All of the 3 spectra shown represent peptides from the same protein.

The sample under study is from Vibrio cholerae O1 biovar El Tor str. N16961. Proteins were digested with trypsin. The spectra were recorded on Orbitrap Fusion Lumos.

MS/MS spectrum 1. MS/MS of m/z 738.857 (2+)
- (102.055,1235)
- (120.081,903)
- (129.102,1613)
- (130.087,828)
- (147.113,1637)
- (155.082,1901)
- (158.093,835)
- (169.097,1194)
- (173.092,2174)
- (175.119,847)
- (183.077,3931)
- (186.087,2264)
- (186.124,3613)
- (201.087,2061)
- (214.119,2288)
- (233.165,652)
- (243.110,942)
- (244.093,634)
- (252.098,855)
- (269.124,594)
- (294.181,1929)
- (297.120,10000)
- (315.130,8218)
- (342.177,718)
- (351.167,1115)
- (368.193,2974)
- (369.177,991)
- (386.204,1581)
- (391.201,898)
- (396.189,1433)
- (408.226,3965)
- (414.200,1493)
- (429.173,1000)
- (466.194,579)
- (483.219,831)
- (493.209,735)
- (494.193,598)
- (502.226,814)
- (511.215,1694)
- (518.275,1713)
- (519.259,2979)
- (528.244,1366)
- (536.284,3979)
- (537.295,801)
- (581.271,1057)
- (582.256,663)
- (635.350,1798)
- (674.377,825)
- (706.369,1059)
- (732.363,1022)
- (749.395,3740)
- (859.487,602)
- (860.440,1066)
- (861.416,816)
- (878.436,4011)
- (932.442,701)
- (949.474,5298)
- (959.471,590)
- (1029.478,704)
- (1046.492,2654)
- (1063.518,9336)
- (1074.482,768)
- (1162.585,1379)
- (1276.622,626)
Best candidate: EANVNAENVQNFK (confidence 0.99)
Assigned peaks: a1 (102.055); Imm-F (120.081); y1-H2O (129.102); y1-NH3 (130.087); y1 (147.113); internal AN-CO (158.093); a2 (173.092); b2-H2O (183.077); internal AN (186.087); internal NV-CO (186.124); b2 (201.087); internal NV (214.119); internal QN (243.110); internal EN (244.093); y2 (294.181); b3-H2O (297.120); b3 (315.130); internal NVQ (342.177); a4 (386.204); y3-NH3 (391.201); b4-H2O (396.189); y3 (408.226); b4 (414.200); internal NAEN (429.173); b5-NH3 (511.215); y4-H2O (518.275); y4-NH3 (519.259); b5 (528.244); y4 (536.284); b6-H2O (581.271); b6-NH3 (582.256); y5 (635.350); y6-NH3 (732.363); y6 (749.395); y7-NH3 (861.416); y7 (878.436); y8-NH3 (932.442); y8 (949.474); y9-NH3 (1046.492); y9 (1063.518); y10 (1162.585); y11 (1276.622)

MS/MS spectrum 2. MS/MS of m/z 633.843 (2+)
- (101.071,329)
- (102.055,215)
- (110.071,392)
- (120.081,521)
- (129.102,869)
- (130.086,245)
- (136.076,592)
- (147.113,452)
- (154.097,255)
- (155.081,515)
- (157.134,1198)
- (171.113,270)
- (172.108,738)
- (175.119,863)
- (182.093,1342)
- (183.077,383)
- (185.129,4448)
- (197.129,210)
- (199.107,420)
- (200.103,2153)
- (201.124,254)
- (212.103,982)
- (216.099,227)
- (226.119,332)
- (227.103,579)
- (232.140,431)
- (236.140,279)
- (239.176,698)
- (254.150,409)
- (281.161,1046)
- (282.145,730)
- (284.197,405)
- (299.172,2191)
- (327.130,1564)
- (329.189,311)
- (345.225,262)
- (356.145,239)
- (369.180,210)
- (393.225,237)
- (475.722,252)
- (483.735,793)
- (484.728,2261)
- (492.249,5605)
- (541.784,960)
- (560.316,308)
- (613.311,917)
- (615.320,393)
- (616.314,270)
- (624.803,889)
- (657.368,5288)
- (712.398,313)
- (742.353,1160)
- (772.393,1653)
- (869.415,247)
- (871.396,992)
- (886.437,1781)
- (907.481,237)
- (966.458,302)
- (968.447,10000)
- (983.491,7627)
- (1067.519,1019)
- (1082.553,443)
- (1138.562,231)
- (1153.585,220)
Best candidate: IAVPNDPTNLGR (confidence 0.99)
Assigned peaks: a2 (157.134); internal AV (171.113); y1 (175.119); b2 (185.129); internal VP (197.129); internal PT (199.107); internal PN (212.103); internal TN (216.099); y2 (232.140); b3 (284.197); internal PND (327.130); y6++ (329.189); y3 (345.225); y9-NH3++ (483.735); y9++ (492.249); y10++ (541.784); y5 (560.316); y6 (657.368); y7 (772.393); y8-NH3 (869.415); y8 (886.437); y9-NH3 (966.458); y9 (983.491); y10 (1082.553)
Likely interfering peptide: QAVPEEGYAFR (2+, m/z 633.81): b2 (200.103); b3 (299.172); y3 (393.225); y5 (613.311); y6 (742.353); y7 (871.396); y8 (968.447); y9 (1067.519)

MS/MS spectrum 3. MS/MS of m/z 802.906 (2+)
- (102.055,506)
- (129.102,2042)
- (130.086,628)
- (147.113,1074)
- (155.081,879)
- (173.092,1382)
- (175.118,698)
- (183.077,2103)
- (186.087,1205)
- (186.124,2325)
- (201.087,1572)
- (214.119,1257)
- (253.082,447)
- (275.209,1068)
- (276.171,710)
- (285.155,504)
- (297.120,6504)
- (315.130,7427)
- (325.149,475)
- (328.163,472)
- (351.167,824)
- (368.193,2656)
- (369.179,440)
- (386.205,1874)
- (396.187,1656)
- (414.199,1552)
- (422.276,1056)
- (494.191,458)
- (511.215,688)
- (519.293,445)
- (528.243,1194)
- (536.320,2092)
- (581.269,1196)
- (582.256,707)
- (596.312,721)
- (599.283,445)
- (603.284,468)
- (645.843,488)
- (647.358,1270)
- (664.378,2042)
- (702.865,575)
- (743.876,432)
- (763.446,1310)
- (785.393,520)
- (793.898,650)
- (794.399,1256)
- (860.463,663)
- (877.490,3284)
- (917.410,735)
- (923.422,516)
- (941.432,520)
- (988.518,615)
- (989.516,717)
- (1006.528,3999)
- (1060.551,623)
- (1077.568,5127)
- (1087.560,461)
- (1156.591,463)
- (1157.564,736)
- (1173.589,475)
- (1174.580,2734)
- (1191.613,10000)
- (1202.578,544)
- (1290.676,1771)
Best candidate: EANVNAENVQNFKK (confidence 0.99)
Assigned peaks: a1 (102.055); y1-H2O (129.102); y1-NH3 (130.086); y1 (147.113); a2 (173.092); b2-H2O (183.077); internal AN (186.087); internal NV-CO (186.124); b2 (201.087); internal NV (214.119); y2 (275.209); internal FK (276.171); internal ANV (285.155); b3-H2O (297.120); b3 (315.130); internal NVN (328.163); a4 (386.205); b4-H2O (396.187); b4 (414.199); y3 (422.276); b5-NH3 (511.215); y4-NH3 (519.293); b5 (528.243); y4 (536.320); b6-H2O (581.269); b6-NH3 (582.256); y10++ (596.312); b6 (599.283); y11++ (645.843); y5-NH3 (647.358); y5 (664.378); y12++ (702.865); y6 (763.446); precursor-H2O++ (793.898); precursor-NH3++ (794.399); y7-NH3 (860.463); y7 (877.490); b9-H2O (923.422); b9 (941.432); y8-H2O (988.518); y8-NH3 (989.516); y8 (1006.528); y9-NH3 (1060.551); y9 (1077.568); y10-H2O (1173.589); y10-NH3 (1174.580); y10 (1191.613); y11 (1290.676)

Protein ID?
Probable D-methionine-binding lipoprotein MetQ (metQ, Q9KTJ7).

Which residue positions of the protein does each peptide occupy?
IAVPNDPTNLGR (133-144), EANVNAENVQNFK (233-245), EANVNAENVQNFKK (233-246).

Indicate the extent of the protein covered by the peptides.
Of the 269 residues in the protein, the peptides cover 26, or 10%.